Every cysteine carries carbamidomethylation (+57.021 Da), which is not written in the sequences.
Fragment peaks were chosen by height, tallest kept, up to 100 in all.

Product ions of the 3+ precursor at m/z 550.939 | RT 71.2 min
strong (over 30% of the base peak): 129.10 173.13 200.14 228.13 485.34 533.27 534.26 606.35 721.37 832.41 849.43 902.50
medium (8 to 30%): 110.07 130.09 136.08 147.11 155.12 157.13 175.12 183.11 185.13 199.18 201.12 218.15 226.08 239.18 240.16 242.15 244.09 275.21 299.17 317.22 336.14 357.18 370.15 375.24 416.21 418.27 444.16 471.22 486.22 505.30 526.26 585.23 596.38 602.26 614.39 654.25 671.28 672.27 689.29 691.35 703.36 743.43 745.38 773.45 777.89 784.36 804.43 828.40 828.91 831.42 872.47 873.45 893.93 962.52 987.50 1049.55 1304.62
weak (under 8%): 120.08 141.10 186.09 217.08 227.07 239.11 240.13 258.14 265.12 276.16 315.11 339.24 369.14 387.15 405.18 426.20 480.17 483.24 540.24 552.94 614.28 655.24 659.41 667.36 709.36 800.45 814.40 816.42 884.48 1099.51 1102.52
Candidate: NLENMSIQDTSTVAK (confident, 99%)
Molecular formula: C67H115N19O27S | Monoisotopic mass: 1649.7931 Da | Intensity explained: 49% | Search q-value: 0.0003 | Species: Saccharomyces cerevisiae | Observed mass: 1649.795 Da | Residues the ladder does not order: N1-L2
Fragment matches: 129.10 (y1-H2O) | 130.09 (y1-NH3) | 147.11 (y1) | 200.14 (a2) | 201.12 (y2-NH3) | 217.08 (int. DT) | 218.15 (y2) | 226.08 (int. EN-H2O) | 228.13 (b2) | 242.15 (int. IQ) | 244.09 (int. EN) | 317.22 (y3) | 357.18 (b3) | 416.21 (y8-H2O++) | 418.27 (y4) | 471.22 (b4) | 505.30 (y5) | 585.23 (b5-NH3) | 602.26 (b5) | 606.35 (y6) | 671.28 (b6-H2O) | 672.27 (b6-NH3) | 689.29 (b6) | 703.36 (y7-H2O) | 721.37 (y7) | 784.36 (b7-H2O) | 831.42 (y8-H2O) | 832.41 (y8-NH3) | 849.43 (y8) | 962.52 (y9) | 1049.55 (y10)

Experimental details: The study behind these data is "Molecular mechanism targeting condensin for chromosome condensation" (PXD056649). Sample from Saccharomyces cerevisiae. Crosslinking mass spectrometry of recombinant budding yeast proteins to map how the shugoshin Sgo1 binds the condensin subunit Ycg1. Full-length Sgo1 with the condensin holo-complex, and an Sgo1 fragment (350-590) with a Ycg1-Brn1 subcomplex, were crosslinked with BS3 or EDC and the crosslinked bands were digested and analysed. Enzymatic digestion was performed using trypsin. Spectrometer: Orbitrap Fusion Lumos.